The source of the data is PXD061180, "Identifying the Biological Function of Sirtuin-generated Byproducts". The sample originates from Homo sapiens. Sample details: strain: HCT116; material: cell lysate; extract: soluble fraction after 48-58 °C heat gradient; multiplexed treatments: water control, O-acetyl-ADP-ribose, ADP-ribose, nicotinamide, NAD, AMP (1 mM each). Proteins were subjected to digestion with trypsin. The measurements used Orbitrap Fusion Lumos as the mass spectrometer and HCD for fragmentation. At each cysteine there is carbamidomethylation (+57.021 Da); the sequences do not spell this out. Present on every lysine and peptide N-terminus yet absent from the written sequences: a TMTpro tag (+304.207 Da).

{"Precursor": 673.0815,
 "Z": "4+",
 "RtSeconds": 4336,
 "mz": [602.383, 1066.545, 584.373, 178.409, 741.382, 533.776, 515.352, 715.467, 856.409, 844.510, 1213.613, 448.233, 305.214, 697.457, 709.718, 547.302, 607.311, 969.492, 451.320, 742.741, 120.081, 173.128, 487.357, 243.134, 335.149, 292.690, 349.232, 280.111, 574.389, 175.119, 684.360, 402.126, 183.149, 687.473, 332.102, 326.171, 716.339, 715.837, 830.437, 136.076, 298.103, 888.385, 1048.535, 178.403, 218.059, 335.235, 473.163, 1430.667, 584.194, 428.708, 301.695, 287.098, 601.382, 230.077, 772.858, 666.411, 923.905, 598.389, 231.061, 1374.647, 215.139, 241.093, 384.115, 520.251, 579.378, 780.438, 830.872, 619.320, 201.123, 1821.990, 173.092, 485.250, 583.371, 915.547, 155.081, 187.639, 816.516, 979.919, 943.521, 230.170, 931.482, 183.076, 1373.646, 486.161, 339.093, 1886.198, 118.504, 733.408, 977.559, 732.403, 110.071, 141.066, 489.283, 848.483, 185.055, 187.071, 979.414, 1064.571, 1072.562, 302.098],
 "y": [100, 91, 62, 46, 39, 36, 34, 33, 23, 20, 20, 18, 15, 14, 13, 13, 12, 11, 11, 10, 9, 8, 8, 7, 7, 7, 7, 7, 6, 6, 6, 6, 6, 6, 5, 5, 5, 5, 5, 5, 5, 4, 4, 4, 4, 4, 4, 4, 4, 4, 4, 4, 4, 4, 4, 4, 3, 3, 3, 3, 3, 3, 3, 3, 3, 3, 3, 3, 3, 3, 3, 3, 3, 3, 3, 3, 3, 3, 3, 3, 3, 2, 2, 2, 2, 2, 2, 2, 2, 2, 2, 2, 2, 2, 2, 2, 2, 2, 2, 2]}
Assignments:
b3 602.383
y9 1066.545
b3-H2O 584.373
y6 741.382
y9++ 533.776
b2 515.352
b4 715.467
y7 856.409
b5 844.510
y10 1213.613
y3 448.233
whole tag 305.214
b4-H2O 697.457
y4 547.302
y10++ 607.311
y8 969.492
imm F 120.081
int. LS-CO 173.128
a2 487.357
int. IE 243.134
y2 335.149
a3 574.389
y1 175.119
y5 684.360
int. DDNG 402.126
a4 687.473
int. NGC 332.102
int. PLD 326.171
y12++ iso1 716.339
y12++ 715.837
y9-H2O 1048.535
int. GC 218.059
y12 1430.667
y7++ 428.708
int. DNG 287.098
int. DN 230.077
y13++ 772.858
int. DD 231.061
y11 iso1 1374.647
int. IE-CO 215.139
int. PLDGH 520.251
int. PLDGHV 619.320
int. LS 201.123
y8++ 485.250
b6 915.547
a5 816.516
y17-NH3++ iso1 979.919
y11 1373.646
imm H 110.071
int. AD 187.071
y17-NH3++ 979.414
int. ADD 302.098
Call: PLSIEADDNGCFPLDGHVLCR - 99%
Modified residues: only the fixed ones
Calculated monoisotopic mass: 2688.2961 Da
Precursor error: +0.3 ppm
Matched intensity: 75%
Source protein: Zyxin (ZYX, Q15942)
Residues: 543-563
Protein's organism: Homo sapiens
Neutral mass: 2688.297 Da